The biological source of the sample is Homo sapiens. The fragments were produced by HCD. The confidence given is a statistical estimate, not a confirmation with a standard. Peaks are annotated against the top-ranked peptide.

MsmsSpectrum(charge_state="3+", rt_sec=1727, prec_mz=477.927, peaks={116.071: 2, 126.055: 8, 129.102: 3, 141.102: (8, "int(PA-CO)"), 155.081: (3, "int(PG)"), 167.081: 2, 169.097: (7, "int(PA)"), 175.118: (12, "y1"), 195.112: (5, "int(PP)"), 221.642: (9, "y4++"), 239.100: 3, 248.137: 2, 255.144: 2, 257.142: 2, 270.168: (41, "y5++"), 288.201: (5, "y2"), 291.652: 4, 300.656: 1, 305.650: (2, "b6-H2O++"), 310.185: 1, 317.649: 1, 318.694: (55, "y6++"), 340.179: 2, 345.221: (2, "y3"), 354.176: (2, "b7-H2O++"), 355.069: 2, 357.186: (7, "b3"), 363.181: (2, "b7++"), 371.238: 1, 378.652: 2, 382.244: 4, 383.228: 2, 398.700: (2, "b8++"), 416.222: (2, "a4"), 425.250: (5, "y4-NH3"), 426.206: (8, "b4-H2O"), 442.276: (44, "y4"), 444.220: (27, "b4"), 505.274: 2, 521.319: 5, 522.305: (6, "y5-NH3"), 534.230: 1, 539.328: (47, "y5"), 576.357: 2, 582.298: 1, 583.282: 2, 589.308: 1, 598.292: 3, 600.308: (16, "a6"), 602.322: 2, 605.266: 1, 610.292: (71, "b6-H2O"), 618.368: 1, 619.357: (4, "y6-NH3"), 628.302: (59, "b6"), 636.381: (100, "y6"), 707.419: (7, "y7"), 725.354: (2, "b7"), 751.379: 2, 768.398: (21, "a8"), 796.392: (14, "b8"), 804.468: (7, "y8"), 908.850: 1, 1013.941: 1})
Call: RAESPSPAPPPGLR (firm, 99%)
PTMs: none
Calculated monoisotopic mass: 1430.7630 Da
Explained intensity: 90%
Protein: Spindlin interactor and repressor of chromatin-binding protein (SPINDOC, Q9BUA3)
Protein positions: 305-318
Taxon: Homo sapiens
Measured neutral mass: 1430.759 Da
Order not shown by the fragments: R1-E3, P5-S6